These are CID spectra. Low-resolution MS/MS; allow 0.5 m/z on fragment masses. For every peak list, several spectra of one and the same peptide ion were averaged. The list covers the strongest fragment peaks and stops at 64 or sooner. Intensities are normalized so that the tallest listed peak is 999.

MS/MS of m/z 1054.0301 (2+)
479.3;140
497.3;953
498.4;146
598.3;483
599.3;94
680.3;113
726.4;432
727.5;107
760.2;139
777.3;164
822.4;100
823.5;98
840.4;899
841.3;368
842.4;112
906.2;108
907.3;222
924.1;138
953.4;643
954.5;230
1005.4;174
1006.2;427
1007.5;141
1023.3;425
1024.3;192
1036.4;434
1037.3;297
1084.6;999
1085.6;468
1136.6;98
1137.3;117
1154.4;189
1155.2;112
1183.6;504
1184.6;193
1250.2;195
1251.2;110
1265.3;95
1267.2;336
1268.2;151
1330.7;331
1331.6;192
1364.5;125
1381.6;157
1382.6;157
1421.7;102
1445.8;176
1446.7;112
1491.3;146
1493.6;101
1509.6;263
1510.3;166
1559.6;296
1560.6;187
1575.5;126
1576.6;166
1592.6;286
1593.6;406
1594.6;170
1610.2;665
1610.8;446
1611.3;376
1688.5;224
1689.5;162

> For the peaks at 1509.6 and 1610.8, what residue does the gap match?
Difference 101.2, in line with threonine (T) (residue mass 101.0).

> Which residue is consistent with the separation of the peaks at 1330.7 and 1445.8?
The spacing comes out at 115.1. That corresponds to aspartate (D), residue mass 115.0.

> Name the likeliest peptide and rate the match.
* YGVVENDFVMLNGATPGPVK [99%]

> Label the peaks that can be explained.
1084.6 = y11, 497.3 = y5, 840.4 = y9, 953.4 = y10, 1183.6 = y12, 598.3 = y6, 1085.6 = y11 M+1, 1610.8 = b15, 726.4 = y8, 1023.3 = b9, 841.3 = y9 M+1, 1330.7 = y13, 1559.6 = y15, 1592.6 = b15-H2O, 1509.6 = b14, 954.5 = y10 M+1, 907.3 = b8-NH3, 1184.6 = y12 M+1, 1024.3 = b9 M+1, 1331.6 = y13 M+1, 1154.4 = b10, 1560.6 = y15 M+1, 1445.8 = y14, 1005.4 = b9-H2O, 777.3 = b7, 1382.6 = b12 M+1, 1381.6 = b12, 498.4 = y5 M+1, 479.3 = y5-H2O, 760.2 = b7-NH3, 1364.5 = b12-NH3, 1137.3 = b10-NH3, 1446.7 = y14 M+1, 906.2 = b8-H2O, 727.5 = y8 M+1, 1421.7 = b13-NH3, 822.4 = y9-H2O, 1136.6 = b10-H2O, 599.3 = y6 M+1